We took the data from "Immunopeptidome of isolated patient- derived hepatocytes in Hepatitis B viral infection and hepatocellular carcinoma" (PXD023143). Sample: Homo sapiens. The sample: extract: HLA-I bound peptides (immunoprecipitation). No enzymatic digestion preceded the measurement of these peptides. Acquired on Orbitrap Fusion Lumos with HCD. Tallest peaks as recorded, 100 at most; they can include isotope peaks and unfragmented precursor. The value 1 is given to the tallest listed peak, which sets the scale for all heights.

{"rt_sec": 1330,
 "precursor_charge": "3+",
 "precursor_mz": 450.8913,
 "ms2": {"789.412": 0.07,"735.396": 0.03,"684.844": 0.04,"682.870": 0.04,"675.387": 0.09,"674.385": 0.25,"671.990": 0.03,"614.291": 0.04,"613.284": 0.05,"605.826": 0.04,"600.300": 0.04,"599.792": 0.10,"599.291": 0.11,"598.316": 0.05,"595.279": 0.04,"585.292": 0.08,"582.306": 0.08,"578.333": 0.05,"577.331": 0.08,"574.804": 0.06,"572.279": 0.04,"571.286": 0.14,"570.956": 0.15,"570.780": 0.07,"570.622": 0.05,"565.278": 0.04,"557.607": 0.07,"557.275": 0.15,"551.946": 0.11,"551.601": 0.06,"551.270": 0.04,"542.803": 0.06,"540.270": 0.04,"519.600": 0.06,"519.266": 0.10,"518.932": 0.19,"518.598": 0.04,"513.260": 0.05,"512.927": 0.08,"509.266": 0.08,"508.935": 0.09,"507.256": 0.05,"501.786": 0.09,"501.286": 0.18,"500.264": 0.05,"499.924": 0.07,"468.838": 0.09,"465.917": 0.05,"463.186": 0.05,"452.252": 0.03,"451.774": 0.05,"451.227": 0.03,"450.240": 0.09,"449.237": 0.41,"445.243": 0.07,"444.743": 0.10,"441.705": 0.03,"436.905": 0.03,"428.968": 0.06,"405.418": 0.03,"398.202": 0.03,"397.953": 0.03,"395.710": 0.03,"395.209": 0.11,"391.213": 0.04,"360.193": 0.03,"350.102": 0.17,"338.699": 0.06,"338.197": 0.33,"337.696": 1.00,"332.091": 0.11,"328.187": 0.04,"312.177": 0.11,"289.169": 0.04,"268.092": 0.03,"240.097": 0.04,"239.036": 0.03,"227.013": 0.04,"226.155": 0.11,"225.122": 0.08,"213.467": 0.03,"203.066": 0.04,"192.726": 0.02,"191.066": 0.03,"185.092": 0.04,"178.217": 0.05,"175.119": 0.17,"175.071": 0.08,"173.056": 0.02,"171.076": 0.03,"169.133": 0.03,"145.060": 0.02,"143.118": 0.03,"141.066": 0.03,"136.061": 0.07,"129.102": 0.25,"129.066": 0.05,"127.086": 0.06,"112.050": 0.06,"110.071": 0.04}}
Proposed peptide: DSM[Oxidation]LVDPKHHR 99%
PTMs: oxidation on M3
Chemical formula: C56H91N19O18S
Error: +0.8 ppm
Share of listed intensity explained: 52%
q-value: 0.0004
Protein: Vigilin (HDLBP, Q00341)
Position in protein: 803-813
Taxon: Homo sapiens
What each peak is:
ion	m/z
H immonium	110.07
a2	175.07
y1	175.12
b2	203.07
y3²⁺	225.12
int. PK	226.16
y4²⁺	289.17
y2	312.18
int. LVD	328.19
b3-H2O	332.09
y5²⁺	337.70
y5²⁺+i	338.20
y5²⁺+2i	338.70
b3	350.10
int. M[Oxidation]LV	360.19
y6²⁺	395.21
y6²⁺+i	395.71
y7²⁺	444.74
y7²⁺+i	445.24
y3	449.24
y3+i	450.24
b4	463.19
y8²⁺	501.29
y8²⁺+i	501.79
y9-CH4SO²⁺	542.80
y9²⁺	574.80
y4	577.33
y4+i	578.33
b6-CH4SO	613.28
b6-CH4SO+i	614.29
y5	674.39
y5+i	675.39
y6	789.41